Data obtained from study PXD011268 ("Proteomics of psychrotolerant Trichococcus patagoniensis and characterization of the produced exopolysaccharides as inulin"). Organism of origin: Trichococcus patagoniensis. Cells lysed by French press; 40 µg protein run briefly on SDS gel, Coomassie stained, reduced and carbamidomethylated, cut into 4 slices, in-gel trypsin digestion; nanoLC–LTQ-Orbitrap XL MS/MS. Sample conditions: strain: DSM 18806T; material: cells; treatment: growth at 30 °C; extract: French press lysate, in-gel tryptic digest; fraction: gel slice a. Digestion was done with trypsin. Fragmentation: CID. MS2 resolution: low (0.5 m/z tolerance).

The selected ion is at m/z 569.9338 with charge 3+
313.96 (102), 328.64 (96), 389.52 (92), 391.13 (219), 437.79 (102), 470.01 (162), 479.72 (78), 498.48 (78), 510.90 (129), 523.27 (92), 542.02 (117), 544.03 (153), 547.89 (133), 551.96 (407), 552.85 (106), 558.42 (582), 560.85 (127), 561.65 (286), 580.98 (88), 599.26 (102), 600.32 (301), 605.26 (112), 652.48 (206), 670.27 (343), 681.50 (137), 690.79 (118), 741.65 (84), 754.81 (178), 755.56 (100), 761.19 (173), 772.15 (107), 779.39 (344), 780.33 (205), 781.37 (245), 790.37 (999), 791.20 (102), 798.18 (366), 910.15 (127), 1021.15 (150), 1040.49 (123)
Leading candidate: KAEEFSSMQAEWHK - confident, 99%
PTMs: none | Monoisotopic mass: 1706.7723 Da | Cleavages seen: 8 of 13 | Protein: Phosphoenolpyruvate-protein phosphotransferase (C8U37_10192, A0A2T5IR09) | Location: 244-257 | Protein's organism: Trichococcus patagoniensis
Annotation: 470.01 is y3 | 551.96 is y9^2+ | 599.26 is y4 | 605.26 is b5 | 670.27 is y5 | 754.81 is y12^2+ | 761.19 is b7-H2O | 772.15 is b13-H2O^2+ | 779.39 is b7 | 780.33 is b7 M+1 | 781.37 is b13^2+ or y13-H2O^2+ | 790.37 is y13^2+ | 798.18 is y6 | 910.15 is b8